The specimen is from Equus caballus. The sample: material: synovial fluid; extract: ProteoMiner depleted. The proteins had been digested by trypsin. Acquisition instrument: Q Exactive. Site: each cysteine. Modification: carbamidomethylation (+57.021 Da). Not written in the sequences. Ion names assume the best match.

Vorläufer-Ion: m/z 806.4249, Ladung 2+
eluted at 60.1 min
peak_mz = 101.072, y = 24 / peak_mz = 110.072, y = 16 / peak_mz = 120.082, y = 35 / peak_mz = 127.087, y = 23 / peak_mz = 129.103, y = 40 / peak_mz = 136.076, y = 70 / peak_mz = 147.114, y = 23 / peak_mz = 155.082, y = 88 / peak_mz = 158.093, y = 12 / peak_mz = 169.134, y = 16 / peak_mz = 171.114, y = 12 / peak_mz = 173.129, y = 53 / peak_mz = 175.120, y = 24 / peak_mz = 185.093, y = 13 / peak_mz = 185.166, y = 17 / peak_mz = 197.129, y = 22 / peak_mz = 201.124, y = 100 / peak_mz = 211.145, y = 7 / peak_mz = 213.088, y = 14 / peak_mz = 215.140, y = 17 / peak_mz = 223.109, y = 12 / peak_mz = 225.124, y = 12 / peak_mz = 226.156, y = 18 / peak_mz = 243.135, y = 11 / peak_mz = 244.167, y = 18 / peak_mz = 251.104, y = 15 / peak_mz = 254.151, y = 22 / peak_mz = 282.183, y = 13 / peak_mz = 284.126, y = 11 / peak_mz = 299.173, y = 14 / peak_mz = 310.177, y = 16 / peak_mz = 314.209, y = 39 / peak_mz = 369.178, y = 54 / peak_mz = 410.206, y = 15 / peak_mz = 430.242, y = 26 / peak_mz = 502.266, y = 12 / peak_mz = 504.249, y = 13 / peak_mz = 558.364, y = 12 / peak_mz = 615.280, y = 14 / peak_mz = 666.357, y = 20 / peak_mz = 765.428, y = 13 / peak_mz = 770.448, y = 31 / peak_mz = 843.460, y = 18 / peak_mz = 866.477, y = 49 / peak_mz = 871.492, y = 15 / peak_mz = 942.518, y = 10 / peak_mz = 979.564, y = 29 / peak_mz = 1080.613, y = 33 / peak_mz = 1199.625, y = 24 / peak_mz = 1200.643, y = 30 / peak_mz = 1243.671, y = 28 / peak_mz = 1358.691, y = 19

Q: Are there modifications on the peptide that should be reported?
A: No, there is none to report.

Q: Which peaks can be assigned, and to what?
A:
* 175.120 = y1
* 666.357 = y6
* 765.428 = y7
* 866.477 = y8
* 979.564 = y9
* 1080.613 = y10
* 1243.671 = y11
* 1358.691 = y12
* 155.082 = b2
* 254.151 = b3
* 369.178 = b4
* 158.093 = y1-NH3
* 615.280 = b6-H2O
* 127.087 = a2
* 226.156 = a3
* 314.209 = internal-ITV
* 136.076 = immonium Y

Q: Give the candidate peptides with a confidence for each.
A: PGVDYTITVYAVTGR (near certain, 99%)

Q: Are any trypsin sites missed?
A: Count: 0.

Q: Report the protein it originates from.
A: Fibronectin (FN1, Q28377), residues 1601 to 1615.